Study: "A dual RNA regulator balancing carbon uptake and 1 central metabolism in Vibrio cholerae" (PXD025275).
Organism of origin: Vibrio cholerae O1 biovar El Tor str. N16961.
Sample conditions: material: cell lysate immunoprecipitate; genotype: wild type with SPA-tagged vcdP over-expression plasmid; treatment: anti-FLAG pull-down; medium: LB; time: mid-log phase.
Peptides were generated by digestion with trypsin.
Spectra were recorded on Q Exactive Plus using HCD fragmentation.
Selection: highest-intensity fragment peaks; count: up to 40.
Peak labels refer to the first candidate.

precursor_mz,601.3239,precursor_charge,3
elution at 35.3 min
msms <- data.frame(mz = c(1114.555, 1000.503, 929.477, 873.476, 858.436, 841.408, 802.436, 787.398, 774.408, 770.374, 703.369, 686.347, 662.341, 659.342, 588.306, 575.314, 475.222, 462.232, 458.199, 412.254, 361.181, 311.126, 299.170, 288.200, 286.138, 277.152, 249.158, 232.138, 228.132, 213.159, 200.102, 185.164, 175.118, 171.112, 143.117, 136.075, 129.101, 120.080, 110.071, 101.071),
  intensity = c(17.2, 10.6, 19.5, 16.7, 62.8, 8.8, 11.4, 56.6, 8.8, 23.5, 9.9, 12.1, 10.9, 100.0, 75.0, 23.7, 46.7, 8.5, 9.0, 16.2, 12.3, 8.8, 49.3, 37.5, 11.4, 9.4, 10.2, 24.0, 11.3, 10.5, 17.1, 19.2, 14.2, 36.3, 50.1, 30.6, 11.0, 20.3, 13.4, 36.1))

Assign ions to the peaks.
175.118 y1 | 232.138 y2 | 361.181 y3 | 475.222 y4 | 588.306 y5 | 659.342 y6 | 787.398 y7 | 858.436 y8 | 929.477 y9 | 1000.503 y10 | 1114.555 y11 | 171.112 b2 | 299.170 b3 | 412.254 b4 | 575.314 b5 | 802.436 b7 | 873.476 b8 | 458.199 y4-NH3 | 770.374 y7-NH3 | 841.408 y8-NH3 | 143.117 a2 | 200.102 int. AQ | 228.132 int. VQ | 249.158 int. LY-CO | 277.152 int. LY | 462.232 int. YLNA | 101.071 imm(Q) | 136.075 imm(Y)

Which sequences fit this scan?
AVQLYLNAAAQAINEGR, secure

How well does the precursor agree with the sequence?
A theoretical m/z of 601.3234 puts the error at +0.9 ppm.

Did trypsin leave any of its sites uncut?
No.